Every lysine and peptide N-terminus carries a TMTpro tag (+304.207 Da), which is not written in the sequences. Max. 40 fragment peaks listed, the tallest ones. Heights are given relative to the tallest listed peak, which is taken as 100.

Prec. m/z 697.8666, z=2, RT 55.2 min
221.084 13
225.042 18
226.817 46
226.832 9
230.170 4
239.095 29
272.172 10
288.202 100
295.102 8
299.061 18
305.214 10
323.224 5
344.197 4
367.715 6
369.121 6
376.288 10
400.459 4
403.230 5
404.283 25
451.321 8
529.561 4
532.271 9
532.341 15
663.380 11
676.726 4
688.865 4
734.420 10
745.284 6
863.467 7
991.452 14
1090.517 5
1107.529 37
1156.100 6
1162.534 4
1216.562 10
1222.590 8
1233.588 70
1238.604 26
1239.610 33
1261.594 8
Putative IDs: {"VQMAEEDLR": 0.99}
Precursor error: -0.7 ppm | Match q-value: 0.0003 | Protein match: DNA polymerase III subunit gamma/tau (dnaX, Q6MH32) | Position in protein: 582-590 | Residues whose order the peaks leave open: L8-R9
Fragment ions: y2 (288.202); whole tag (305.214); a1 (376.288); y3 (403.230); b1 (404.283); y4 (532.271); b2 (532.341); b3 (663.380); prec-H2O^2+ (688.865); b4 (734.420); b5 (863.467); y8 (991.452); b7 (1107.529)

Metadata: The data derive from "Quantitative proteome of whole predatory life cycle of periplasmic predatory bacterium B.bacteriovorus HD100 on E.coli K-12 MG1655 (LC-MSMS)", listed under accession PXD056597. The sample was prepared from Bdellovibrio bacteriovorus HD100. For digestion, trypsin was used. Instrument used: Orbitrap Fusion Lumos.